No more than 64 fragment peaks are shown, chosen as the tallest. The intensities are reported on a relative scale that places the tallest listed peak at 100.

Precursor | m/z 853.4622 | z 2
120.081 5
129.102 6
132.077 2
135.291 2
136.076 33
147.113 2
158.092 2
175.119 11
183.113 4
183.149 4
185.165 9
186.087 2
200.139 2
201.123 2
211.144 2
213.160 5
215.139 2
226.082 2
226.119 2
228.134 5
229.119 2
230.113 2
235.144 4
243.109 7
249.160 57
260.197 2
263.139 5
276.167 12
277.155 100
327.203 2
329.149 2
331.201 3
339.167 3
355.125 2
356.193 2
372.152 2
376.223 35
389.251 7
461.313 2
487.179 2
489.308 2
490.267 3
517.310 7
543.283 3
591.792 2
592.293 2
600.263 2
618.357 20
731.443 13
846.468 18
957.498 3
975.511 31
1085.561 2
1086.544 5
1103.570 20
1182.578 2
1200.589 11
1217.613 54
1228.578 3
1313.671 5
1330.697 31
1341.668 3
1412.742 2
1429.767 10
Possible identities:
- LYVINQEDITQITR 99%
Chemical formula: C75H124N20O25
Intensity explained: 90%
Protein match: Protein phosphatase 2C (stp_1, C7GGW2)
Taxon: Roseburia intestinalis
Order not fixed by the main ion series: L1-Y2
Identified fragments: 136.076 -> immonium Y | 158.092 -> y1-NH3 | 175.119 -> y1 | 185.165 -> internal VI-CO | 200.139 -> internal IN-CO | 201.123 -> internal DI-CO | 213.160 -> internal VI | 215.139 -> internal IT | 228.134 -> internal IN | 229.119 -> internal DI | 230.113 -> internal TQ | 235.144 -> internal YV-CO | 243.109 -> internal NQ | 249.160 -> a2 | 263.139 -> internal YV | 276.167 -> y2 | 277.155 -> b2 | 327.203 -> internal VIN | 356.193 -> internal INQ | 372.152 -> internal NQE | 376.223 -> b3 | 389.251 -> y3 | 461.313 -> a4 | 487.179 -> internal NQED | 489.308 -> b4 | 490.267 -> internal YVIN | 517.310 -> y4 | 543.283 -> y9-H2O²⁺ | 618.357 -> y5 | 731.443 -> y6 | 846.468 -> y7 | 957.498 -> y8-H2O | 975.511 -> y8 | 1085.561 -> y9-H2O | 1086.544 -> y9-NH3 | 1103.570 -> y9 | 1200.589 -> y10-NH3 | 1217.613 -> y10 | 1313.671 -> y11-NH3 | 1330.697 -> y11 | 1412.742 -> b12-H2O | 1429.767 -> y12

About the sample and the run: Material from Roseburia intestinalis L1-82 was analysed. Experimental condition: strain: L1-82; genome: PRJNA30005; medium: YCFA with 0.5% acetylated galactoglucomannan; time: mid-exponential phase. The proteins had been digested by trypsin. Mass spectrometer Q Exactive, fragmentation HCD.